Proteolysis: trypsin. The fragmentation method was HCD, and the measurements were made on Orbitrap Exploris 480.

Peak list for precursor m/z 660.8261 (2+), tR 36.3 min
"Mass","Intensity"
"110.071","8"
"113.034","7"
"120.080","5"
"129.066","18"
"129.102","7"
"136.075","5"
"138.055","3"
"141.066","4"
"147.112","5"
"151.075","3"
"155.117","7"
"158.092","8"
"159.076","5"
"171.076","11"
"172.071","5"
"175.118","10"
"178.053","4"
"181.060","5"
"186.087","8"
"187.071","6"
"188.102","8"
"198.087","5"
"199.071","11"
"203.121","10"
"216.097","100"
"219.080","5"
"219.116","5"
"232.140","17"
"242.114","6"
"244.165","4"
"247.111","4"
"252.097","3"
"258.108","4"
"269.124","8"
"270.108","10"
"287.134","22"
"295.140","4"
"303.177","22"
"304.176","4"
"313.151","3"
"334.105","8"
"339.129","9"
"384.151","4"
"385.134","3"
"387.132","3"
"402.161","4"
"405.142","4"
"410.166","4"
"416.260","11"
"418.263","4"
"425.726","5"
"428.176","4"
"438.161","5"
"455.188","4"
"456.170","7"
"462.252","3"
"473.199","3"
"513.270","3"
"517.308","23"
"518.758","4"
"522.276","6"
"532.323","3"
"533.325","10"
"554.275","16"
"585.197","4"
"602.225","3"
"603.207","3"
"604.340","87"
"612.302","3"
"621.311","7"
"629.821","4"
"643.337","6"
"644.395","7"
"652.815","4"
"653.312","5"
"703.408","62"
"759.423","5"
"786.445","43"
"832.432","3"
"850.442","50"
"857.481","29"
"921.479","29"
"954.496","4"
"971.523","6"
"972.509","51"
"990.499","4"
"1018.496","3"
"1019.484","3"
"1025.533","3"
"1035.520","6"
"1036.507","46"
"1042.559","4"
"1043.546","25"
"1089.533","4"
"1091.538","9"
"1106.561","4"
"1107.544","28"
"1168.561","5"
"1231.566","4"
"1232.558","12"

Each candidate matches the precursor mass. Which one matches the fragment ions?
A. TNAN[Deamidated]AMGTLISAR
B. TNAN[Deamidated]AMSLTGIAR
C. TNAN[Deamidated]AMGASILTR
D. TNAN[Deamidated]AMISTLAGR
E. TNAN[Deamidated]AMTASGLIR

Candidate D. The counts of b and y ions that match are 5 for A, 7 for B, 5 for C, 10 for D and 5 for E.

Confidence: fairly confident, 90%
Fragment ions:
158.092,y1-NH3
175.118,y1
188.102,a2
198.087,b2-H2O
199.071,b2-NH3
216.097,b2
232.140,y2
258.108,internal AN[Deamidated]A
269.124,b3-H2O
270.108,b3-NH3
287.134,b3
303.177,y3
384.151,b4-H2O
385.134,b4-NH3
402.161,b4
416.260,y4
455.188,b5-H2O
456.170,b5-NH3
473.199,b5
517.308,y5
604.340,y6